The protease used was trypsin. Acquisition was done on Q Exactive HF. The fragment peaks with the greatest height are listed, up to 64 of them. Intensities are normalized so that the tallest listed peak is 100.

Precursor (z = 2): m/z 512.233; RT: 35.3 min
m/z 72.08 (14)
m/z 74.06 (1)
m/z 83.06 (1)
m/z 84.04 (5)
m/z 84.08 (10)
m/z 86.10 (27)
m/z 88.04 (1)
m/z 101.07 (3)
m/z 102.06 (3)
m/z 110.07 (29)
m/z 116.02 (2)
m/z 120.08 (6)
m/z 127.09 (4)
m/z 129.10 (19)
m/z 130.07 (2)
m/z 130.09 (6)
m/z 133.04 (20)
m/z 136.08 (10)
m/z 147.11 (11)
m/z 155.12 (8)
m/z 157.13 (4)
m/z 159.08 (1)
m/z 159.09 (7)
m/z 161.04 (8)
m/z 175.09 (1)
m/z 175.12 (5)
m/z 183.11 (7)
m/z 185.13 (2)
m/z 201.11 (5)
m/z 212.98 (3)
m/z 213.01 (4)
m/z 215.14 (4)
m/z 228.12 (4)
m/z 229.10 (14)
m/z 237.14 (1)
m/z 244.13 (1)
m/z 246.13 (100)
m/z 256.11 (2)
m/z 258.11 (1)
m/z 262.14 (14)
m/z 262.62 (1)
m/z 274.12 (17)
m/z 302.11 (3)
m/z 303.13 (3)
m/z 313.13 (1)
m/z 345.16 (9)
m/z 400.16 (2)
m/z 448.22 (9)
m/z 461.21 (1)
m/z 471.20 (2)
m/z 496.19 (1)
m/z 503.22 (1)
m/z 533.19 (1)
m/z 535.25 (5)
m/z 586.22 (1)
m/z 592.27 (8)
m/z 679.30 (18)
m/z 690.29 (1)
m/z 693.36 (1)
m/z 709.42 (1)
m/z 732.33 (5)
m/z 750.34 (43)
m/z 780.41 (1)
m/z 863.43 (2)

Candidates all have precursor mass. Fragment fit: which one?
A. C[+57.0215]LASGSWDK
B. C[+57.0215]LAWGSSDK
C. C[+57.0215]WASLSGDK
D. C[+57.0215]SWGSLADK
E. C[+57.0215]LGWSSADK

A, peptide C[+57.0215]LASGSWDK.

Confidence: very strong, 99%
Labelled peaks: 84.08 (K-NH3 immonium), 86.10 (L/I immonium), 88.04 (D immonium), 129.10 (y1-H2O), 130.09 (y1-NH3), 133.04 (a1), 147.11 (y1), 157.13 (internal LA-CO), 159.08 (internal AS), 159.09 (W immonium), 185.13 (internal LA), 244.13 (y2-H2O), 246.13 (a2), 256.11 (b2-H2O), 262.14 (y2), 274.12 (b2), 302.11 (internal WD), 303.13 (internal ASGS), 345.16 (b3), 448.22 (y3), 503.22 (p-H2O^2), 535.25 (y4), 592.27 (y5), 679.30 (y6), 732.33 (y7-H2O), 750.34 (y7), 863.43 (y8)